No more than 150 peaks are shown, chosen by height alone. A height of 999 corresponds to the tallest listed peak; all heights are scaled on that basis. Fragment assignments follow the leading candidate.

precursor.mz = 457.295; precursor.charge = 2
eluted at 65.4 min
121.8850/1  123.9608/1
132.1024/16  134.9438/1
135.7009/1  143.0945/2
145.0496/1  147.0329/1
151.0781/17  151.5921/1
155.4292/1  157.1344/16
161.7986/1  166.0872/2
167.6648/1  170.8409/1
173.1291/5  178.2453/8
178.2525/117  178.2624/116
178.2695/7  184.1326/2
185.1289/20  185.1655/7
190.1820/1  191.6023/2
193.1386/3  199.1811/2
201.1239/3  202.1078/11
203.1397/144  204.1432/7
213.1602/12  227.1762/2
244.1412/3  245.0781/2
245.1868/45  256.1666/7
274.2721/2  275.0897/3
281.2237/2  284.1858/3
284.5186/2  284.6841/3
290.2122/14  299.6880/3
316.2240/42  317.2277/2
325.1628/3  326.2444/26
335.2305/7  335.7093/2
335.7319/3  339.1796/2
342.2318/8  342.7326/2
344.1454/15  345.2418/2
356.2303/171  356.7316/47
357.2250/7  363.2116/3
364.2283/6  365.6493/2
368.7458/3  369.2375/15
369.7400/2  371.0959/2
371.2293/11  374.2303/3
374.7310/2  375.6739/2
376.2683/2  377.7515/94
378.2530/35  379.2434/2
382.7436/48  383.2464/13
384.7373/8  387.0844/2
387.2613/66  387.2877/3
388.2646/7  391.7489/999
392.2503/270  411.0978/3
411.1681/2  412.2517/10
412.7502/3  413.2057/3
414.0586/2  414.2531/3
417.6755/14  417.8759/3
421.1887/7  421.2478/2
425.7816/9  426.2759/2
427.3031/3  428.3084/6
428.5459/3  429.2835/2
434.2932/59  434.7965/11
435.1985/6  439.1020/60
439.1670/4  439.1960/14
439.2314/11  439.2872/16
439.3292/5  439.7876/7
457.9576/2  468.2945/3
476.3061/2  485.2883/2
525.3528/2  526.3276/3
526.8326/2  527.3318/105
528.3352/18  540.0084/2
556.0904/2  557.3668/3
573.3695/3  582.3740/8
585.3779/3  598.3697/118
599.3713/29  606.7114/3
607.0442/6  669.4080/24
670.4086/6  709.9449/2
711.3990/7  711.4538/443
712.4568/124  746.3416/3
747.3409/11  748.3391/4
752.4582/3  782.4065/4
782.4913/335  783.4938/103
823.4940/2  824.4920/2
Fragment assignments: y1 +L (132.1024); y2 +A (203.1397); y3 +L (316.2240); y4 +A (387.2613); y6 +GL (557.3668); b2 +RS (244.1412); b3 +L (357.2250); b5 +GL (527.3318); b6 +A (598.3697); b6(2+) (299.6880); b7 +L (711.4538); b7(2+) (356.2303); b8 +A (782.4913); b8(2+) (391.7489); y2-H2O (185.1289); b8-H2O(2+) (382.7436); internal SL-CO (173.1291); internal SL (201.1239); internal ALA (256.1666); internal SLGL (371.2293); y2 M+1 (204.1432); y3 M+1 (317.2277); b7(2+) M+1 (356.7316); b8-H2O(2+) M+1 (383.2464); y4 M+1 (388.2646); b8(2+) M+1 (392.2503); b5 M+1 (528.3352); b6 M+1 (599.3713); b7 M+1 (712.4568); b8 M+1 (783.4938)
Proposed sequence: RSLGLALAL - leaning / VARSLALAL - doubtful
The fragments do not clearly separate these candidates.
Observed mass: 912.575 Da

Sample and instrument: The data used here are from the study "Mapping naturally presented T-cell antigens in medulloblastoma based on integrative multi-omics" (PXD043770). The analysed material came from Homo sapiens. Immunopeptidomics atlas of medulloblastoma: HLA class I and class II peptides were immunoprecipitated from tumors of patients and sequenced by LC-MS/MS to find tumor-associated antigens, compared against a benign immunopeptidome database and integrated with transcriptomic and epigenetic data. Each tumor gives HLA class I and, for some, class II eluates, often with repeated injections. The sample: material: brain tumor tissue; clinical group: medulloblastoma; extract: HLA class I immunoprecipitation (W6/32). No digest: the peptides were measured without adding a protease. Spectra were recorded on Orbitrap Fusion Lumos using CID fragmentation.